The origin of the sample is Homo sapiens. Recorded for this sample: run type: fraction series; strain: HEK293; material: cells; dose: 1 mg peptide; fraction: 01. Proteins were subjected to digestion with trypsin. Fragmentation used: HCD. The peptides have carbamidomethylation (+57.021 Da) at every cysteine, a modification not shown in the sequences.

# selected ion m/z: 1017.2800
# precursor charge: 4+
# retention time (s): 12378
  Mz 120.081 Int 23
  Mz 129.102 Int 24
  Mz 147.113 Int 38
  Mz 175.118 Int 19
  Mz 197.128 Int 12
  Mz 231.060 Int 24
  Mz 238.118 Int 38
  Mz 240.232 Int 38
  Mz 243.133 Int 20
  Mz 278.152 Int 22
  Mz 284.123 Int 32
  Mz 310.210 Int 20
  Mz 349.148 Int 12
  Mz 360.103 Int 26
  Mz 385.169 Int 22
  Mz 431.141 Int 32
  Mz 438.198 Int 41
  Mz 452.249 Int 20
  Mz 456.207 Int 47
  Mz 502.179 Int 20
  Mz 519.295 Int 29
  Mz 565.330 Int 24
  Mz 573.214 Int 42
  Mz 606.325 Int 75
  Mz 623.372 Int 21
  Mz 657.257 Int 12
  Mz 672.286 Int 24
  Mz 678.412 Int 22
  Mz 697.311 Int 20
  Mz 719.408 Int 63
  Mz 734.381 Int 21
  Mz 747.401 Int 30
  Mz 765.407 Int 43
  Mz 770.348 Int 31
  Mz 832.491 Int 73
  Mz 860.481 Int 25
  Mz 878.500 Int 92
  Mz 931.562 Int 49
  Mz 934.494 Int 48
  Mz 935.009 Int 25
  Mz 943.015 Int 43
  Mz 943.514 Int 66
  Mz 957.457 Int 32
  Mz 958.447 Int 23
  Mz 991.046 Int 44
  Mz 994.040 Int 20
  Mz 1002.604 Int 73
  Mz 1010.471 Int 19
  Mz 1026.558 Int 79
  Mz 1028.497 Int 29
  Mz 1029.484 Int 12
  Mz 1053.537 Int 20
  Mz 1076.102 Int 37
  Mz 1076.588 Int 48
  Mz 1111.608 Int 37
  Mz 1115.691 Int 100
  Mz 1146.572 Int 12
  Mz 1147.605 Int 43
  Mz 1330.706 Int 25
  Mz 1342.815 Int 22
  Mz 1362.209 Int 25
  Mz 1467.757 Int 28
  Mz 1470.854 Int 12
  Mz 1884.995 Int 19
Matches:
1. EAPSAPVILPSAEQTTLEASSTPADMQNILAVLLSQLMK as its M+1 isotope (fairly confident)
Intensity explained: 55%
Backbone bonds with an ion: 16 of 38
Taxon: Homo sapiens
Observed mass: 4065.091 Da (M+1 peak)
Order not shown by the fragments: E1-S4, P6-I8, P10-T22, P23-M26, N28-I29, Q36-L37
Peak identities: 129.10 (y1-H2O) | 147.11 (y1) | 197.13 (PV internal) | 243.13 (LE internal) | 278.15 (y2) | 284.12 (PAD internal) | 310.21 (PVI internal) | 385.17 (b4) | 438.20 (b5-H2O) | 452.25 (PSAPV internal) | 456.21 (b5) | 519.30 (y4) | 565.33 (PSAPVI internal) | 606.33 (y5) | 719.41 (y6) | 747.40 (b8-H2O) | 765.41 (b8) | 832.49 (y7) | 860.48 (b9-H2O) | 878.50 (b9) | 931.56 (y8) | 934.49 (y17-NH3(2+)) | 943.02 (y17(2+)) | 943.51 (y17(2+)+i) | 1002.60 (y9) | 1115.69 (y10) | 1342.82 (y12) | 1470.85 (y13) | 1885.00 (y17)